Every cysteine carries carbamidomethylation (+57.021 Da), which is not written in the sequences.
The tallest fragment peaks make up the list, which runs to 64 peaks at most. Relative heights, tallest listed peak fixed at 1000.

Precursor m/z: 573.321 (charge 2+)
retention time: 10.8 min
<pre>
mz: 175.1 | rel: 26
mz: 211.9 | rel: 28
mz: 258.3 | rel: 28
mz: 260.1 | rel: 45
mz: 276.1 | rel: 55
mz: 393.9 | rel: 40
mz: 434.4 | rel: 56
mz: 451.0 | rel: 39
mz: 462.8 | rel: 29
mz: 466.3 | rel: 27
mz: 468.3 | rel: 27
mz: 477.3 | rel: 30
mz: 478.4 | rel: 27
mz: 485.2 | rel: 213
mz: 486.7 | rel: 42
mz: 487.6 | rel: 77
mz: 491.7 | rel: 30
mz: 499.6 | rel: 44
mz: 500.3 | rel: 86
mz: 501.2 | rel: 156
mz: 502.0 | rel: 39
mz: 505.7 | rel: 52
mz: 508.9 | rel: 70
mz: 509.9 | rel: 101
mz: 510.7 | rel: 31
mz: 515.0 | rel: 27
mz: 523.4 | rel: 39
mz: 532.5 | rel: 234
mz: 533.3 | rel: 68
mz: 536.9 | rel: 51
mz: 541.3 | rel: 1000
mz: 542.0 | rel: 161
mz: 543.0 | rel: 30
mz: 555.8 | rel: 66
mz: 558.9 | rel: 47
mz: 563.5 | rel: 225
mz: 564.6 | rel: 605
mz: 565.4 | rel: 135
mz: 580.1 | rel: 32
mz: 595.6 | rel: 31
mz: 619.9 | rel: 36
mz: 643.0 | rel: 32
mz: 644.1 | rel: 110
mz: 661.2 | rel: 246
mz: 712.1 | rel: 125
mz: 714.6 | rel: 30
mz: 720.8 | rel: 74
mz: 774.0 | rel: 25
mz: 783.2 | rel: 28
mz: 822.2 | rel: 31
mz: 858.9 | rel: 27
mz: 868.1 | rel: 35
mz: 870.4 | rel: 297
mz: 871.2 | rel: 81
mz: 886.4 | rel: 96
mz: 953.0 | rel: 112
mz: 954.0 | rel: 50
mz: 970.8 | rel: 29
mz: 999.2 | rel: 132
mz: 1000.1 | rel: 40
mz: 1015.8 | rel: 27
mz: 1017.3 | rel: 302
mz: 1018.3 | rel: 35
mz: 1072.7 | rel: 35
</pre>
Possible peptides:
  KM(+15.99)SAVQPQIK 99%
Elemental formula: C49H88N14O15S
Share of listed intensity explained: 40%
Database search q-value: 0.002
From protein: Membrane protein insertase YidC (yidC, A0A2T5IIH7)
Species: Trichococcus patagoniensis
Order not fixed by the main ion series: V5-Q6, P7-Q8
Assignments: 260.1 = y2, 276.1 = b2, 485.2 = y4, 500.3 = b9^2 or y9-18^2, 564.6 = prec-18^2, 644.1 = b6-17, 661.2 = b6, 712.1 = y6, 783.2 = y7, 870.4 = y8, 871.2 = y8 M+1, 886.4 = b8, 999.2 = b9, 1000.1 = b9 M+1, 1017.3 = y9, 1018.3 = y9 M+1

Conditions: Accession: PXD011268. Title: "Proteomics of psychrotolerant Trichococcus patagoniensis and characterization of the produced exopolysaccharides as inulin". Sample from Trichococcus patagoniensis. Experimental condition: strain: DSM 18806T; material: cells; treatment: growth at 30 °C; extract: French press lysate, in-gel tryptic digest; fraction: gel slice d. For digestion, trypsin was used. Precursors were fragmented using CID; instrument: LTQ Orbitrap. Fragment tolerance: 0.5 m/z.